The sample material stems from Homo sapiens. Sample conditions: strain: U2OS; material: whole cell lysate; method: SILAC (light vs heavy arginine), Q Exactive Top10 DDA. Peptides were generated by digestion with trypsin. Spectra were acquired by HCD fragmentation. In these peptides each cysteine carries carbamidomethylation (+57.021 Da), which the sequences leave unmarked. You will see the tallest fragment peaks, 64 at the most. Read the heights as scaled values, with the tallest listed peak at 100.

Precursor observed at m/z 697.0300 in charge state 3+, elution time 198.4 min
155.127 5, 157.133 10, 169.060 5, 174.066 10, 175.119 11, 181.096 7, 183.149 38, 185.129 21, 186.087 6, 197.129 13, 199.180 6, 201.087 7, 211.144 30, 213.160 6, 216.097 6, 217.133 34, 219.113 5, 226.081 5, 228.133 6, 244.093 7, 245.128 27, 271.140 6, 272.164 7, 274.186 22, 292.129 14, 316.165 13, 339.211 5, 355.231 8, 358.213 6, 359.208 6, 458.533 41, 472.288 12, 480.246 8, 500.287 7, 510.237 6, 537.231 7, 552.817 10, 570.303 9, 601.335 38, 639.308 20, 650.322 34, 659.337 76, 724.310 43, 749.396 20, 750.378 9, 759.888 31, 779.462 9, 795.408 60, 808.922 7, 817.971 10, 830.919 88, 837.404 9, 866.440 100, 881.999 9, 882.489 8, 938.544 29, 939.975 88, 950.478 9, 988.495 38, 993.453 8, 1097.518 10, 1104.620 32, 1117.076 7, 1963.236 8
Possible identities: {"LPFAAAQIGNSFRN[+0.9840]EISPR": 0.75, "LPFAAAQIGN[+0.9840]SFRNEISPR": 0.20}
The site of the modification is ambiguous.
From protein: Glycine--tRNA ligase (GARS1, P41250) | Position in protein: 319-337 | Organism: Homo sapiens
Matched peaks for the first candidate:
* 866.440 = y16^2
* 830.919 = y15^2
* 939.975 = y17^2
* 659.337 = y18^3
* 795.408 = y14^2
* 988.495 = y18^2
* 183.149 = a2
* 601.335 = y5
* 217.133 = int PF-CO
* 759.888 = y13^2
* 211.144 = b2
* 245.128 = int PF
* 639.308 = y11^2
* 316.165 = int PFA
* 472.288 = y4
* 175.119 = y1
* 500.287 = b5
* 228.133 = y4-NH3^2
* 271.140 = int AAQ
* 359.208 = y3
* 358.213 = b3
* 219.113 = int FA